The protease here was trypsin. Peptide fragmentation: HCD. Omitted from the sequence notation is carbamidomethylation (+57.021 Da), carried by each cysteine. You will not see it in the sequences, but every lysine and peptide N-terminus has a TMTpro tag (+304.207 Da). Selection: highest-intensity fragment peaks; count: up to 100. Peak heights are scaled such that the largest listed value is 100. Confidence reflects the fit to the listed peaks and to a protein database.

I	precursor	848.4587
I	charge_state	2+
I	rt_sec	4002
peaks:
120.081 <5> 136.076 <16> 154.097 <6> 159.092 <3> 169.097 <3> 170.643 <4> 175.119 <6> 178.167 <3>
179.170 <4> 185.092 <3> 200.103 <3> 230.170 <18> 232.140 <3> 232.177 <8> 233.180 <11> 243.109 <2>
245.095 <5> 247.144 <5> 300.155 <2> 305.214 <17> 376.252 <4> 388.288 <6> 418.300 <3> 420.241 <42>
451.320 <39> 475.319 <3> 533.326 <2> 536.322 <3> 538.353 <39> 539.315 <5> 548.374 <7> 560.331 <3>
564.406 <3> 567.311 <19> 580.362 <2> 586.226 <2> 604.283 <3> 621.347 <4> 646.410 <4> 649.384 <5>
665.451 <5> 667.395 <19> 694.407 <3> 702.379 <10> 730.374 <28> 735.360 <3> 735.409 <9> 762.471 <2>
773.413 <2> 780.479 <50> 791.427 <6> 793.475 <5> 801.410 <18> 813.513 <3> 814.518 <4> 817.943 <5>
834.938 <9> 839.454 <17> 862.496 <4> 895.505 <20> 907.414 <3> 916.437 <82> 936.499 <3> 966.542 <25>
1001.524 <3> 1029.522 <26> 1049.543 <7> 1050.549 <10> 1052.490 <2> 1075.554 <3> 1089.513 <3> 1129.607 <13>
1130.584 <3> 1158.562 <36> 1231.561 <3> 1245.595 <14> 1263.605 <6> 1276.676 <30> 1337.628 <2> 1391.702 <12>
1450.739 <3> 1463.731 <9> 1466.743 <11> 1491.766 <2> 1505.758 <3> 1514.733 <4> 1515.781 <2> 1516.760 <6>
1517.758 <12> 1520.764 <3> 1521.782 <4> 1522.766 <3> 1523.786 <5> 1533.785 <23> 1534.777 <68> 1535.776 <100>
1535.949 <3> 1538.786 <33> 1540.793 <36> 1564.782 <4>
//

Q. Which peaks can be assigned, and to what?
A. 451.320: y1; 538.353: y2; 667.395: y3; 780.479: y4; 895.505: y5; 966.542: y6; 1129.607: y7; 1276.676: y8; 420.241: b1; 567.311: b2; 730.374: b3; 801.410: b4; 916.437: b5; 1029.522: b6; 1158.562: b7; 1245.595: b8; 649.384: y3-H2O; 762.471: y4-H2O; 539.315: a2; 702.379: a3; 773.413: a4; 1001.524: a6; 839.454: prec-H2O 2+; 300.155: internal-ADL; 120.081: imm F; 136.076: imm Y; 305.214: whole tag

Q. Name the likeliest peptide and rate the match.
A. DFYADLESK
Reliability: high

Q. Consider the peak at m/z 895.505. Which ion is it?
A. m/z 895.505 represents y5, namely the last 5 residues (DLESK), charge 1+.

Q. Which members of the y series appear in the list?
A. y1, y2, y3, y4, y5, y6, y7 and y8.

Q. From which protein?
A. Tyrosine-protein phosphatase non-receptor type 23 (Ptpn23, Q6PB44), residues 679 to 687.